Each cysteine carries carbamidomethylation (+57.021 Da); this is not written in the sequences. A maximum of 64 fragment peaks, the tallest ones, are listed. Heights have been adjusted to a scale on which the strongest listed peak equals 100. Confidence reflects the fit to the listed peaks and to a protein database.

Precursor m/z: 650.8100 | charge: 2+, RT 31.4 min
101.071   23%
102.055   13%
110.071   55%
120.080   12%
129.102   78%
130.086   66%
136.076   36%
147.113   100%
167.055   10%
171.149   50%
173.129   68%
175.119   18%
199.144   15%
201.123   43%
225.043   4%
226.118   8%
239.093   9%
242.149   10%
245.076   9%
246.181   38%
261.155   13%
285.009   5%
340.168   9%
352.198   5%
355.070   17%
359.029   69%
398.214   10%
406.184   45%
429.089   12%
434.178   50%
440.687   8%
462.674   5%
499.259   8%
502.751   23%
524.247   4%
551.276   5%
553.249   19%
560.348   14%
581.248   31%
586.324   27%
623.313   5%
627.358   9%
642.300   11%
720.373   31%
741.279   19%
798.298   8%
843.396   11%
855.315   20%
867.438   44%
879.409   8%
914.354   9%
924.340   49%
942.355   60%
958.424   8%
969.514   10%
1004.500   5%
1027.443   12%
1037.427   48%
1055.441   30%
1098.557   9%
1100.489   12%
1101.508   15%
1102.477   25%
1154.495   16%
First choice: (-17.03)-QGQHFCGGSLVK, 99%
Modified residues: cyclisation to pyroglutamate on the N-terminus; Elemental formula: C56H85N17O17S; Calculated monoisotopic mass: 1299.6030 Da; Cleavages seen: 9 of 11; Taxon: Homo sapiens; Residues the ladder does not order: Q1-Q3
Fragment matches:
y1	147.113
y2	246.181
y6	560.348
y7	720.373
y8	867.438
y9	1004.500
y9²⁺	502.751
b4	434.178
b5	581.248
b6	741.279
b7	798.298
b8	855.315
b9	942.355
b10	1055.441
b11	1154.495
y1-H2O	129.102
y1-NH3	130.086
b9-H2O	924.340
b9-H2O²⁺	462.674
b10-H2O	1037.427
a4	406.184
a5	553.249
a9	914.354
a10	1027.443
parent-NH3²⁺	642.300
int SL-CO	173.129
int SL	201.123
Q immonium	101.071
H immonium	110.071
F immonium	120.080

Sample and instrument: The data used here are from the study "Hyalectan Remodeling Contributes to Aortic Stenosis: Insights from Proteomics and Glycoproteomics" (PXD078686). The sample comes from Homo sapiens. Sample details: material: aortic valve leaflet; extract: 4 M guanidine hydrochloride extract (core matrisome), deglycosylated. The digest was prepared with trypsin. The instrument was Q Exactive HF, and the fragmentation method was HCD.